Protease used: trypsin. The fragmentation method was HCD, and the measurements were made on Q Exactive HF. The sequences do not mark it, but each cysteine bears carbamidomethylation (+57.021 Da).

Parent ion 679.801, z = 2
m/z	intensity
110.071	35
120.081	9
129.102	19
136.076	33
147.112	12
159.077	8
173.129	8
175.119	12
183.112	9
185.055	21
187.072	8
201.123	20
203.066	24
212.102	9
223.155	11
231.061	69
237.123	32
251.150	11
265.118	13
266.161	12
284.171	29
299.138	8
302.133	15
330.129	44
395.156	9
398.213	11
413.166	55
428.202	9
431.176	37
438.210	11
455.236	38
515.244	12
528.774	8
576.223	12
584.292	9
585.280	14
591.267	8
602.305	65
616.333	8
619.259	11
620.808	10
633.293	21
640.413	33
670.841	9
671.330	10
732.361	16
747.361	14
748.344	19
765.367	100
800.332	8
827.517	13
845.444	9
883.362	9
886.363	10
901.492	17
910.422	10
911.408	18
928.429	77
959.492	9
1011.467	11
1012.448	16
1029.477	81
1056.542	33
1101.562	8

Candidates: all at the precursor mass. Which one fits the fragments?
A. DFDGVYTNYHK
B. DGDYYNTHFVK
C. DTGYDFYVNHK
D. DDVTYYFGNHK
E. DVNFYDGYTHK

Chosen: D (DDVTYYFGNHK).

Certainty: 99%
Interpreted peaks: 765.367: y6; 1029.477: y8; 928.429: y7; 231.061: b2; 602.305: y5; 413.166: b4-H2O; 330.129: b3; 455.236: y4; 431.176: b4; 110.071: Imm-H; 136.076: Imm-Y; 237.123: int(TY-CO); 284.171: y2; 203.066: a2; 201.123: int(VT); 748.344: y6-NH3; 129.102: y1-H2O; 911.408: y7-NH3; 1012.448: y8-NH3; 302.133: a3; 585.280: y5-NH3; 265.118: int(TY); 147.112: y1; 266.161: y2-H2O; 515.244: y8++; 576.223: b5-H2O; 438.210: y4-NH3; 398.213: y3; 1011.467: y8-H2O; 886.363: b7-H2O; 120.081: Imm-F; 183.112: int(VT-H2O); 173.129: int(VT-CO)